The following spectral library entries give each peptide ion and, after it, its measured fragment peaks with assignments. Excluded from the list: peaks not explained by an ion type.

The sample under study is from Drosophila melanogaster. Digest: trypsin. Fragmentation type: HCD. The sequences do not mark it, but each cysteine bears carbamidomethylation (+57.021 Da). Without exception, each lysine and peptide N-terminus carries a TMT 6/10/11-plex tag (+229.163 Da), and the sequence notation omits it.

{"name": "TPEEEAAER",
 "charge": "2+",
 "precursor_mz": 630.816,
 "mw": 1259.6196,
 "masses": [930.416,815.399,686.359,575.278,557.314,485.188,446.235,356.146,331.217,330.130,303.223,287.135,230.170,175.119,158.093,112.087,102.055],
 "heights": [14,13,16,16,24,20,13,23,20,12,19,14,100,79,20,19,21],
 "ion": ["y8","b5","b4","y5","b3","internal PEEE","y4","internal PEE","b1","internal EEA","a1","y2-NH3","intact tag","y1","y1-NH3","R-NH3 immonium","E immonium"]}
Certainty: very strong, 98%